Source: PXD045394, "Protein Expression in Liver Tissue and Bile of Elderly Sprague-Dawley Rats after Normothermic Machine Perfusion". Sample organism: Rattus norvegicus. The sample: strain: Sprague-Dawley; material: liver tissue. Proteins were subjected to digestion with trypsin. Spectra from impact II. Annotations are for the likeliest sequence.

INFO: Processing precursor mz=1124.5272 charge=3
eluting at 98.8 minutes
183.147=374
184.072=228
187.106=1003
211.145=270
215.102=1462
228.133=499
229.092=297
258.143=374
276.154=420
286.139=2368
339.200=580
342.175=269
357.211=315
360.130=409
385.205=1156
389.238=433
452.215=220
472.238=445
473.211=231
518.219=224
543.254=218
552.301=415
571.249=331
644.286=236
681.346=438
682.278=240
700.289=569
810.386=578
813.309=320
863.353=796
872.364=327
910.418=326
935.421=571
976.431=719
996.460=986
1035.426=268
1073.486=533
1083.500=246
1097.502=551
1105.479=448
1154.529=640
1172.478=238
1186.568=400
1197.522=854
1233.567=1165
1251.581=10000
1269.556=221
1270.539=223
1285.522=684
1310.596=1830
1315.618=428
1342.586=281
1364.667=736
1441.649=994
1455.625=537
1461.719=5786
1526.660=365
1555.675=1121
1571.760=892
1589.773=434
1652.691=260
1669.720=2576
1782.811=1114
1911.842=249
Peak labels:
mz,ion
276.154,y2+ +EK
389.238,y3+ +L
552.301,y4+ +Y
681.346,y5+ +E
810.386,y6+ +E
996.460,y7+ +W
1097.502,y8+ +T
1154.529,y9+ +G
1251.581,y10+ +P
1364.667,y11+ +L
1461.719,y12+ +P
1589.773,y13+ +Q
215.102,b2+ +DV
286.139,b3+ +A
385.205,b4+ +V
472.238,b5+ +S
935.421,b8+ +YYH
1197.522,b10+ +FD
1310.596,b11+ +L
1441.649,b12+ +M
1555.675,b13+ +N
1669.720,b14+ +N
1782.811,b15+ +I
1233.567,y10-H2O+
1571.760,y13-H2O+
1652.691,b14-NH3+
187.106,a2+
258.143,a3+
357.211,a4+
183.147,int PL-CO
211.145,int PL
228.133,int NI
229.092,int NN
339.200,int IQP
342.175,int NNI
360.130,int MNN
571.249,int PGTWE
700.289,int PGTWEE
Interpretation: DVAVSYYHFDLMNNIQPLPGTWEEYLEK - 99%
Elemental formula: C156H223N35O47S
Monoisotopic mass: 3370.5856 Da
Cleavages seen: 22 of 27
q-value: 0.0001
Protein: Sulfotransferase 1B1 (Sult1b1, P52847)
Protein's organism: Rattus norvegicus
Measured neutral mass: 3370.560 Da
Order not shown by the fragments: D1-V2, Y6-H8, F9-D10, E27-K28